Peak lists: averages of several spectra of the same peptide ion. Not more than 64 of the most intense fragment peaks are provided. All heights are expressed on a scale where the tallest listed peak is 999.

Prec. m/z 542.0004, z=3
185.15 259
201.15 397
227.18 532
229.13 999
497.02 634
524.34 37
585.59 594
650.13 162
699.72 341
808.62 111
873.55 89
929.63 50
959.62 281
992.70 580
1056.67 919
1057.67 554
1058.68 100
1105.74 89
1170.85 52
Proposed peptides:
- IIVELPSLM[+15.9949]VRPLK - 0.90
Mods: oxidation on M9; Calculated monoisotopic mass: 1622.9793 Da; Order not shown by the fragments: S7-K14
Annotation:
- y9, 1056.67
- y10^2, 585.59
- y9 iso1, 1057.67
- b2, 227.18
- y12^2, 699.72
- y8, 959.62
- y11^2, 650.13

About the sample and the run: Material from Zea mays was analysed. Fragmented using HCD. Fragments were measured at unit resolution, so match them within 0.5 m/z.